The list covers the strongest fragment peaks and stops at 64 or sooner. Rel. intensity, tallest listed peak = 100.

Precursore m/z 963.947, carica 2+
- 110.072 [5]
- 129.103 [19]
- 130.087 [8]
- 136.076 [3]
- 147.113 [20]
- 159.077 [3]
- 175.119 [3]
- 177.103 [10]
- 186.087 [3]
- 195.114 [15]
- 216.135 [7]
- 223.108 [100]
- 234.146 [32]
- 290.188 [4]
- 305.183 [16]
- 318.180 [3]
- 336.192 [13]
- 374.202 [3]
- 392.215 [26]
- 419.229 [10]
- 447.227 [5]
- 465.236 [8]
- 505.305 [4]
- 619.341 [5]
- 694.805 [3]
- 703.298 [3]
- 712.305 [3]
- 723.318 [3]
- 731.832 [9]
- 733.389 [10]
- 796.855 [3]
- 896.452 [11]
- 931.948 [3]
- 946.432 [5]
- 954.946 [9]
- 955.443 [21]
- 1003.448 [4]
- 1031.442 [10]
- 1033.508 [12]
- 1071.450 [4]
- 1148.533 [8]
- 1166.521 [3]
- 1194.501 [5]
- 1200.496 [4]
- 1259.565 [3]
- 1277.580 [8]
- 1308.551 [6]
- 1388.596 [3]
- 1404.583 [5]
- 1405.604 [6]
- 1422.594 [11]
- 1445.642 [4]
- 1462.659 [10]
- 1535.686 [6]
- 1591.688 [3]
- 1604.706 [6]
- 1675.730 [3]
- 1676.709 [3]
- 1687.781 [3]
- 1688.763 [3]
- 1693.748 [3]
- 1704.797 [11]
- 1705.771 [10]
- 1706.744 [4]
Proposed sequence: not identified

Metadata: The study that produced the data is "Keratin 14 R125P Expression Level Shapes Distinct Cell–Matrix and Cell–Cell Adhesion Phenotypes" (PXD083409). The sample was sourced from Homo sapiens. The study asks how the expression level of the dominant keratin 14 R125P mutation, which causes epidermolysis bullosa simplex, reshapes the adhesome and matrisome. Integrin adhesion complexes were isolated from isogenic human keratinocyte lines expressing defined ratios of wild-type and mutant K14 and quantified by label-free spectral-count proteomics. Sample details: material: integrin adhesion complexes from keratinocytes; time: 72 h culture; extract: DTBP-crosslinked integrin adhesion complex isolation, in-gel trypsin digestion. For digestion, trypsin was used. The instrument in this experiment was Q Exactive HF.